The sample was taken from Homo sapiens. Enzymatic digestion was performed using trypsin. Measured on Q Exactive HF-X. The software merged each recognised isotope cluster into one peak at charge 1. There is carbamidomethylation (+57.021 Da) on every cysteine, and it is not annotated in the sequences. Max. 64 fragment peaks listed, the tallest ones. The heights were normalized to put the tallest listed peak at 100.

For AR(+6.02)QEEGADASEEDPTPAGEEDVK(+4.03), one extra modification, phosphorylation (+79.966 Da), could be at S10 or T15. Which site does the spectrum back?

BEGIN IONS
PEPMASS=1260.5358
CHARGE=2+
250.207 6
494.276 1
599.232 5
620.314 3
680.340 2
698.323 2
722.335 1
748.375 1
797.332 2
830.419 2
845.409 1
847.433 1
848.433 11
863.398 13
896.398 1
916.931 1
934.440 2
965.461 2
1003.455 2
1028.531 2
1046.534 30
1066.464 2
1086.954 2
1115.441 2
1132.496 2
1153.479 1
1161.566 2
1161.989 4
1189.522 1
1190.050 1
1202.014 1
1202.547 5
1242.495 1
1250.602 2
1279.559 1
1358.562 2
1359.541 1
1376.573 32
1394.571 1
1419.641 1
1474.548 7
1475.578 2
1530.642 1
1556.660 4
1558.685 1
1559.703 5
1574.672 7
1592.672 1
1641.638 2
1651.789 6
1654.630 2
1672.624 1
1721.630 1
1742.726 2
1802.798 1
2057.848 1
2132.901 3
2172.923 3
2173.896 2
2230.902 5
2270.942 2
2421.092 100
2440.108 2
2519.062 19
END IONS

The modification sits at S10, so the peptide is AR(+6.02)QEEGADAS(+79.97)EEDPTPAGEEDVK(+4.03). The fragment evidence, y10 at 1046.534, y11 at 1161.566 and b13 at 1474.548, agrees with S10 but not with T15.

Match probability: 99%
Identified fragments: 1376.57 b13-H3PO4, 1046.53 y10, 863.40 b8, 848.43 y8, 1574.67 b15-H3PO4, 1474.55 b13, 250.21 y2, 1559.70 y15-H3PO4, 599.23 internal PAGEED, 2172.92 b21-H3PO4, 620.31 b5, 1003.46 b10-H3PO4, 1086.95 b21-H3PO4++, 934.44 b9, 830.42 y8-H2O, 680.34 y6, 1654.63 b15-H2O, 1742.73 b17-H3PO4, 1132.50 b11-H3PO4, 1028.53 y10-H2O, 1161.57 y11, 1359.54 b12, 1419.64 y13, 2057.85 b20-H3PO4, 1802.80 y18-H3PO4, 748.38 b7, 494.28 y4, 1672.62 b15